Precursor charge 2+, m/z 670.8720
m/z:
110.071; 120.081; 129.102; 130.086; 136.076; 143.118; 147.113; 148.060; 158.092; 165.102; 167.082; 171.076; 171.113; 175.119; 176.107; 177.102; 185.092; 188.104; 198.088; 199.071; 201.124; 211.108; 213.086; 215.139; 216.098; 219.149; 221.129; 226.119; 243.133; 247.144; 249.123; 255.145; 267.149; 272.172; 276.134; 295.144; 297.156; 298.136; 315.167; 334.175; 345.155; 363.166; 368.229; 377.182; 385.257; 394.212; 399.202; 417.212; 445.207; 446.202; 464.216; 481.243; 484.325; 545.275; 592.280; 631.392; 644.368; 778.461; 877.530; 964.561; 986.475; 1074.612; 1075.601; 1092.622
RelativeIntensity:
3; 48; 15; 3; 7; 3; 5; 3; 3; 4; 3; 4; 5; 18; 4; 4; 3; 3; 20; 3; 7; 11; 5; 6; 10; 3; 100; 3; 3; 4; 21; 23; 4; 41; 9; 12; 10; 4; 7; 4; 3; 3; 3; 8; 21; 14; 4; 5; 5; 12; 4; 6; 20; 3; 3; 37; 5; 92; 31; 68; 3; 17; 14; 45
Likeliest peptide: TFQSVFFVIPR
How sure: firm, 99%
Formula: C66H97N15O15; Theoretical neutral mass: 1339.7289 Da; Bond coverage: 9 of 10; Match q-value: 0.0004; Neutral mass: 1339.729 Da
Fragment ions:
120.081	immonium F
158.092	y1-17
175.119	y1
188.104	QS-28 internal
198.088	QS-18 internal
216.098	QS internal
219.149	VF-28 internal
221.129	a2
247.144	VF internal
249.123	b2
255.145	y2-17
267.149	FF-28 internal
272.172	y2
276.134	FQ internal
295.144	FF internal
297.156	QSV-18 internal
315.167	QSV internal
334.175	SVF internal
345.155	FQS-18 internal
363.166	FQS internal
368.229	y3-17
377.182	b3
385.257	y3
394.212	VFF internal
446.202	b4-18
464.216	b4
481.243	SVFF internal
484.325	y4
545.275	b5-18
631.392	y5
778.461	y6
877.530	y7
964.561	y8
1074.612	y9-18
1075.601	y9-17
1092.622	y9

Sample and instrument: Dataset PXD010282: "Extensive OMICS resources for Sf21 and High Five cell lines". The study's record names Spodoptera frugiperda and Trichoplusia ni. Recorded for this sample: strain: Sf21; material: cells; extract: tryptic peptides, high pH reversed-phase prefractionated; method: MaxQuant Andromeda peak list, HCD FTMS. Protease used: trypsin. Note that fragments of known charge are reported as if singly charged.